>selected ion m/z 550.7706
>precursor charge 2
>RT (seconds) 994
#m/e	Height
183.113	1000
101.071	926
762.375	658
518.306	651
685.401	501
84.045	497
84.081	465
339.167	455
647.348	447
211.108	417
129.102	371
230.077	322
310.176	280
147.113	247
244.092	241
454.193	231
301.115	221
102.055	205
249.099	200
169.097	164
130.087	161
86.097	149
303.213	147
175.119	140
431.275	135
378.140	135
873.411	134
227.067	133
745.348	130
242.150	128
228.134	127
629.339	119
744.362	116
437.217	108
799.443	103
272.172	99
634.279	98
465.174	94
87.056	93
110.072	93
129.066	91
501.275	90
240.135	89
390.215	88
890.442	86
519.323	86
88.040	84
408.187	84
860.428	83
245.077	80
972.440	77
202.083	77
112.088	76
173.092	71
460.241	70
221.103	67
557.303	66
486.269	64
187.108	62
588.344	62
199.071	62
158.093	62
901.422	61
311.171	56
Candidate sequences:
1) [Gln->pyro-Glu]-QVQDESQRK [0.99]
Modifications: cyclisation to pyroglutamate on the N-terminus
Theoretical neutral mass: 1099.5258 Da
Share of listed intensity explained: 67%
Backbone bonds with an ion: 7 of 8
Protein: Plectin (PLEC, Q15149)
Measured neutral mass: 1099.527 Da
Residues the ladder does not order: Q1-V2
Annotated peaks: {"a1": 84.045, "imm. K-NH3": 84.081, "imm. D": 88.040, "imm. Q": 101.071, "imm. E": 102.055, "imm. R-NH3": 112.088, "y1-H2O": 129.102, "y1-NH3": 130.087, "y1": 147.113, "a2": 183.113, "b2": 211.108, "internal-DE-H2O": 227.067, "internal-VQ": 228.134, "internal-QD": 244.092, "internal-DE": 245.077, "y2": 303.213, "a3": 311.171, "b3": 339.167, "y3": 431.275, "b4": 454.193, "y4-NH3": 501.275, "y4": 518.306, "y5-H2O": 629.339, "y5": 647.348, "y6-H2O": 744.362, "y6-NH3": 745.348, "y6": 762.375, "y7-NH3": 873.411, "y7": 890.442}

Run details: organism=Homo sapiens. The peptides result from digestion with trypsin. How were the ions fragmented? By HCD.